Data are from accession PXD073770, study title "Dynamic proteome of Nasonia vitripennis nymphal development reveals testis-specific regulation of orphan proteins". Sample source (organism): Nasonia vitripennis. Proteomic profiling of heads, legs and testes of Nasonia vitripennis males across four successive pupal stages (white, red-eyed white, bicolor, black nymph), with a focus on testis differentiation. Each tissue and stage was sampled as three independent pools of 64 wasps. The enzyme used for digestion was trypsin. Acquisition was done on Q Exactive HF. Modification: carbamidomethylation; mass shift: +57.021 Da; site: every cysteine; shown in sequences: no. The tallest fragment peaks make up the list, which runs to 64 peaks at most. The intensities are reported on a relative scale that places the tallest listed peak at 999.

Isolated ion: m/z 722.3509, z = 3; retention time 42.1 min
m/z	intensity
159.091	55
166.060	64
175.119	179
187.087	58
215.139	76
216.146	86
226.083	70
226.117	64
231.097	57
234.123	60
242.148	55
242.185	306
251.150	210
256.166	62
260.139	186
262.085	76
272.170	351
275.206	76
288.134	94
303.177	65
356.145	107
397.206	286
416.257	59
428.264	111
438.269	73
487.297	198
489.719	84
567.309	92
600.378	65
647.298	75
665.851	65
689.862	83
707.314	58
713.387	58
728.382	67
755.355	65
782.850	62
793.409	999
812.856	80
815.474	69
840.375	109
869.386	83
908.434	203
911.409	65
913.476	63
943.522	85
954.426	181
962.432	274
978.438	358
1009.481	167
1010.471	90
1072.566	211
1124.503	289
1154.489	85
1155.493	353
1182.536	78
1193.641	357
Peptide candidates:
  IKWLEENQDTDPEEYKK, probability 99%
Modified residues: none
Molecular formula: C96H145N23O34
Monoisotopic mass: 2164.0324 Da
Precursor mass error: -0.7 ppm
Backbone bonds with an ion: 11 of 16
Protein match: Delta-aminolevulinic acid dehydratase (100120866, A0A7M7G5S9)
Position in protein: 908-924
Protein's organism: Nasonia vitripennis
Measured neutral mass: 2164.031 Da
Order taken from the database: I1-K2, E5-N7, P12-E13
Marked peaks:
m/z 159.09: W immonium
m/z 242.19: b2
m/z 275.21: y2
m/z 356.15: int(PEE)
m/z 397.21: y6^2+
m/z 428.26: b3
m/z 438.27: y3
m/z 567.31: y4
m/z 647.30: int(PEEYK)
m/z 793.41: y6
m/z 812.86: y13^2+
m/z 869.39: y14^2+
m/z 908.43: y7
m/z 913.48: b7
m/z 962.43: y15^2+
m/z 1009.48: y8
m/z 1124.50: y9